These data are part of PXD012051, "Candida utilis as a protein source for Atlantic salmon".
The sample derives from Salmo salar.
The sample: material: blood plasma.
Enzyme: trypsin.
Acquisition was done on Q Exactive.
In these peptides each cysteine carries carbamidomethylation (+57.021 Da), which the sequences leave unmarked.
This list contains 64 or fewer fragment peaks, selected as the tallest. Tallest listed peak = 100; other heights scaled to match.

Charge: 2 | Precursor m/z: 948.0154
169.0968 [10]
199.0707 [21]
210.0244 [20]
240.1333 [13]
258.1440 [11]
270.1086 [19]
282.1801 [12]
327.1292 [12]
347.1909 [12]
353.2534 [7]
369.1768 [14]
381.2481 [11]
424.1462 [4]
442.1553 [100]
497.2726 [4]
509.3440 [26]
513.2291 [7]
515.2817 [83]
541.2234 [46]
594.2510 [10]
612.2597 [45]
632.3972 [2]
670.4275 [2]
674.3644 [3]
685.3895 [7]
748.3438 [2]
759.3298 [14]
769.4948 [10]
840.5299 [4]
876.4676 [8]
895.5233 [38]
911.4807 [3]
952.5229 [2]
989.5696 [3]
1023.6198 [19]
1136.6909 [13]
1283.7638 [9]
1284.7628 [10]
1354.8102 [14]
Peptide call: [Delta:H(2)C(2)]-DGAGDVAFIKPLAVPAAEK
Confidence: high, 90%
Lower-ranked matches: none close
Mods: an acetaldehyde adduct on the N-terminus
Error: -2.0 ppm
Bond coverage: 12 of 18
Measured neutral mass: 1894.016 Da
Stretches of unproven order: D1-G2, P11-L12, A13-V14, P15-A16, A17-K19
Matched peaks: 169.10 internal PA, 199.07 b2, 240.13 internal PAA, 258.14 y2-H2O, 270.11 b3, 282.18 internal PLA, 327.13 b4, 347.19 y3, 369.18 internal PAAE, 381.25 internal PLAV, 424.15 b5-H2O, 442.16 b5, 497.27 y5-H2O, 513.23 a6, 515.28 y5, 541.22 b6, 594.25 b7-H2O, 612.26 b7, 685.39 y7, 759.33 b8, 895.52 y9, 1023.62 y10, 1136.69 y11, 1283.76 y12, 1284.76 y12 iso1, 1354.81 y13